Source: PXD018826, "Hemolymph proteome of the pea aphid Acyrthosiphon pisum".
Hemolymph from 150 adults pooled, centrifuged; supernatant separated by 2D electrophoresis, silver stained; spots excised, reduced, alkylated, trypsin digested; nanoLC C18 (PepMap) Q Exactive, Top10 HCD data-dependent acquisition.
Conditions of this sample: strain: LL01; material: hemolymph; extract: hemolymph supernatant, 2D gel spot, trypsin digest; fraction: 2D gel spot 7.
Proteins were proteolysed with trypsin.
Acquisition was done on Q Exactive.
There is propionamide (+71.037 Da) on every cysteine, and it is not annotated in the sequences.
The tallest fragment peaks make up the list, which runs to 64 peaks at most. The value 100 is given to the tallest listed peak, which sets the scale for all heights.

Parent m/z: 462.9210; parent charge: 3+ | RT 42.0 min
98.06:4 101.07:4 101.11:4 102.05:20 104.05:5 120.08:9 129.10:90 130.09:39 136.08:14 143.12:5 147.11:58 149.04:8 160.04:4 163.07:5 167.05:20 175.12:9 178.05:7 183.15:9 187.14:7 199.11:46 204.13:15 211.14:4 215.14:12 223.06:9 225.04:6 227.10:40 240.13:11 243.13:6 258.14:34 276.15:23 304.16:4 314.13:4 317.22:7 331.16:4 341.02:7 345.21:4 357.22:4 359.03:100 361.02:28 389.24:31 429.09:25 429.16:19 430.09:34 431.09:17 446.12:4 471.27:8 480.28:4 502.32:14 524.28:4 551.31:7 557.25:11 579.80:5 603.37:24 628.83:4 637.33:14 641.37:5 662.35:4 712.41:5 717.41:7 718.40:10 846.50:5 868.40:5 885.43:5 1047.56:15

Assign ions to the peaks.
imm(K) (101.11); imm(E) (102.05); y1-H2O (129.10); y1-NH3 (130.09); y1 (147.11); a2 (183.15); b2 (211.14); y2-H2O (258.14); y2 (276.15); int(PES) (314.13); int(SDK) (331.16); y3 (389.24); int(PESD) (429.16); y4 (502.32); y9(2+) (524.28); int(PESDK) (557.25); y10-H2O(2+) (579.80); y5 (603.37); y11(2+) (637.33); y6 (717.41); b8-NH3 (868.40); b8 (885.43); y9 (1047.56)

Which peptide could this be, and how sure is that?
IPESDKNTILEK
Reliability: 0.99
Other contenders: n/a